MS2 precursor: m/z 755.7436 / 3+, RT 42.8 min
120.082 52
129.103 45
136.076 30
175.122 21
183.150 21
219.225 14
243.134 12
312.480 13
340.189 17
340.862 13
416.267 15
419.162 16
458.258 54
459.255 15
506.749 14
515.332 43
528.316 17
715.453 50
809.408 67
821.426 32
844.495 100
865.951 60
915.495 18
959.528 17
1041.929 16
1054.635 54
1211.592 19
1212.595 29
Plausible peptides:
* MKYGDLIQFDPIETVVQLR, 0.90
Chemical formula: C103H165N25O30S | Monoisotopic mass: 2264.1875 Da | Intensity explained: 51% | Bonds covered: 7 of 18 | Neutral mass: 2264.209 Da | Order taken from the database: M1-I7, Q8-D10, P11-I12, T14-V15, Q17-L18
Identified fragments: y1+ at 175.122 | y3+ at 416.267 | y4+ at 515.332 | y6+ at 715.453 | y7+ at 844.495 | y9+ at 1054.635 | b7+ at 821.426 | b10+ at 1211.592 | int. IE at 243.134 | int. PIE at 340.189 | Imm-F at 120.082 | Imm-Y at 136.076

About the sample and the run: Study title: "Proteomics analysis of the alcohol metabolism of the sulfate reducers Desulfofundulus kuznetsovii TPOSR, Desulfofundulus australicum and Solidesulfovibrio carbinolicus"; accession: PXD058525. Recorded for this sample: material: cells; genotype: wild type; treatment: electron donor: ethanol; dose: 20 mM; medium: sulfate basal medium with cobalt and vitamin B12; time: mid-exponential phase. The proteins underwent trypsin digestion. Fragmentation was carried out by HCD, with Orbitrap Exploris 480 as the instrument.